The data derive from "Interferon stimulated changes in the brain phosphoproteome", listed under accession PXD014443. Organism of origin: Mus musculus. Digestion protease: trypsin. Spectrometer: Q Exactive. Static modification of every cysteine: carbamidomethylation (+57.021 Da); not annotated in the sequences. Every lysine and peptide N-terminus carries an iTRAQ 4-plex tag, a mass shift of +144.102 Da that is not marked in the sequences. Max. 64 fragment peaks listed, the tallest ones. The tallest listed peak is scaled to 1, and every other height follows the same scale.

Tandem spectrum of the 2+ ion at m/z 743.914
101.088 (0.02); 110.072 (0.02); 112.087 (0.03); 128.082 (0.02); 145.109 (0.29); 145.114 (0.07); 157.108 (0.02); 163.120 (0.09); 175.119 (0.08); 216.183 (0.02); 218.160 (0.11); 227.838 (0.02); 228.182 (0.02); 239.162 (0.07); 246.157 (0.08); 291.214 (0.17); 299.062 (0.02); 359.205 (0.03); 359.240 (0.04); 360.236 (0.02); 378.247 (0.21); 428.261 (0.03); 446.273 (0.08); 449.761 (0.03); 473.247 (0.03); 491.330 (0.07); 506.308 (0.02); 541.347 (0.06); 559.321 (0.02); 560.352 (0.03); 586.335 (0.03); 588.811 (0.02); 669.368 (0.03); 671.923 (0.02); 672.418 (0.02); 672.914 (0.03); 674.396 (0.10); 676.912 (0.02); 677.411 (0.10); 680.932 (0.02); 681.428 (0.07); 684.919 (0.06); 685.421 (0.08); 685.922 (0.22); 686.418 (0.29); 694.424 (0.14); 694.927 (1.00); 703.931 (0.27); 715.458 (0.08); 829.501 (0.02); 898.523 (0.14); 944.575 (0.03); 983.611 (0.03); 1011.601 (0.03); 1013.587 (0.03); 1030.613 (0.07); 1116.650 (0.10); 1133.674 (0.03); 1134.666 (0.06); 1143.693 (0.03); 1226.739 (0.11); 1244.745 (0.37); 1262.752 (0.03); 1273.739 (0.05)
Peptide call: TLSLRNS(ph)ISK - confident
PTMs: phosphorylation on S7 | Elemental formula: C55[13C]6H112N17[15N]2O21P | Theoretical neutral mass: 1485.8160 Da | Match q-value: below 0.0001 | Protein: Signal-induced proliferation-associated protein 1 (Sipa1, P46062) | Measured neutral mass: 1485.813 Da | Stretches of unproven order: L4-R5
Marked peaks: imm R-NH3 = 112.09, intact tag = 145.11, a1 = 218.16, b1 = 246.16, y1 = 291.21, b2 = 359.24, y2-H2O = 360.24, y2 = 378.25, b3-H2O = 428.26, b3 = 446.27, b7-H3PO4(2+) = 449.76, y3 = 491.33, b8-H3PO4(2+) = 506.31, b4-H2O = 541.35, y4-H3PO4 = 560.35, y5-H3PO4 = 674.40, parent-H3PO4(2+) = 694.93, b5 = 715.46, b6 = 829.50, b7-H3PO4 = 898.52, b8-H3PO4 = 1011.60, y8-H3PO4 = 1030.61, y9-H3PO4 = 1143.69